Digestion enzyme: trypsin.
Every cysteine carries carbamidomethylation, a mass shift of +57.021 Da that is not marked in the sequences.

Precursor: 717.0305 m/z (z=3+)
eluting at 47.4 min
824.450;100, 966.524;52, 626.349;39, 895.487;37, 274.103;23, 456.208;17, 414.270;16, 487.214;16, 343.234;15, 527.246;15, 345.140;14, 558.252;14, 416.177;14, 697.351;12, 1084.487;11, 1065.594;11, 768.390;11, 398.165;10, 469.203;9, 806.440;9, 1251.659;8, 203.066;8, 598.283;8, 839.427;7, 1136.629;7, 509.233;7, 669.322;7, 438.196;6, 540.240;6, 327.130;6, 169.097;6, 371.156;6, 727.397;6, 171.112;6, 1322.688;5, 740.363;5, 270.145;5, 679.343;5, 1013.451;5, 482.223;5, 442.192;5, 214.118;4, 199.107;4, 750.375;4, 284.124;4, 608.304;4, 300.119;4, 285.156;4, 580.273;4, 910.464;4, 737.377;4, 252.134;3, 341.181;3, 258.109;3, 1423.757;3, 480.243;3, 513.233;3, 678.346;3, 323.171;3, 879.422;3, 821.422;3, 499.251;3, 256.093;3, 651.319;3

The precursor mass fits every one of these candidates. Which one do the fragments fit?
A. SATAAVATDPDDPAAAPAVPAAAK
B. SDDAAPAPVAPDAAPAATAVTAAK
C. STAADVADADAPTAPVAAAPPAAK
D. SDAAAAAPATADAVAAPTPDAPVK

(D)
The b and y ion matches total 0 for A, 1 for B, 0 for C and 19 for D.

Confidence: very strong, 99%
Fragment assignments:
| m/z | ion |
|---|---|
| 169.097 | AP internal |
| 171.112 | AV internal |
| 199.107 | PT internal |
| 203.066 | b2 |
| 214.118 | AAA internal |
| 252.134 | PAT-H2O internal |
| 256.093 | b3-H2O |
| 258.109 | DAA internal |
| 270.145 | PAT internal |
| 274.103 | b3 |
| 284.124 | PDA internal |
| 285.156 | AAAA internal |
| 327.130 | b4-H2O |
| 341.181 | APAT internal |
| 343.234 | y3 |
| 345.140 | b4 |
| 398.165 | b5-H2O |
| 414.270 | y4 |
| 416.177 | b5 |
| 456.208 | PATAD internal |
| 469.203 | b6-H2O |
| 480.243 | PDAPV internal |
| 482.223 | PTPDA internal |
| 487.214 | b6 |
| 527.246 | PATADA internal |
| 540.240 | b7-H2O |
| 558.252 | b7 |
| 626.349 | y6 |
| 727.397 | y7 |
| 806.440 | y8-H2O |
| 824.450 | y8 |
| 895.487 | y9 |
| 966.524 | y10 |
| 1013.451 | b12 |
| 1065.594 | y11 |
| 1084.487 | b13 |
| 1136.629 | y12 |
| 1251.659 | y13 |
| 1322.688 | y14 |